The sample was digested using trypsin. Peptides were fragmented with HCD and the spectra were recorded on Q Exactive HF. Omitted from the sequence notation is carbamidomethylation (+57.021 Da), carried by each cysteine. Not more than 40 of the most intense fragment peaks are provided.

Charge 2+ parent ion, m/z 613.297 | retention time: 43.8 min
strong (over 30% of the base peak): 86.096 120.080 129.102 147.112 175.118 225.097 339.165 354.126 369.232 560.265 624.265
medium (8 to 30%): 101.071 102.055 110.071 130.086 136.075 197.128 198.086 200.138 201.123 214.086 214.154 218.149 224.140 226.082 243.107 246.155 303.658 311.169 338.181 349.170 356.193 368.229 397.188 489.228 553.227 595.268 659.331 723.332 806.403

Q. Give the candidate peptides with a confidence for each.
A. QNLFVAGM[Oxidation]SDK (99%)

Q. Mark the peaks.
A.
y(1)	147.112
y(3)	349.170
y(5)	553.227
y(6)	624.265
y(7)	723.332
b(2)	243.107
b(3)	356.193
y(1)-H2O	129.102
y(1)-NH3	130.086
y(5)-CH4SO	489.228
y(6)-CH4SO	560.265
y(7)-CH4SO	659.331
y(8)-CH4SO	806.403
b(2)-H2O	225.097
b(2)-NH3	226.082
b(3)-H2O	338.181
b(3)-NH3	339.165
a(1)	101.071
imm L/I	86.096
imm F	120.080

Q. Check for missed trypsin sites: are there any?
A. None.

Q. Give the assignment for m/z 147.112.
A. m/z 147.112 is y(1): the last residue (K), charge 1+.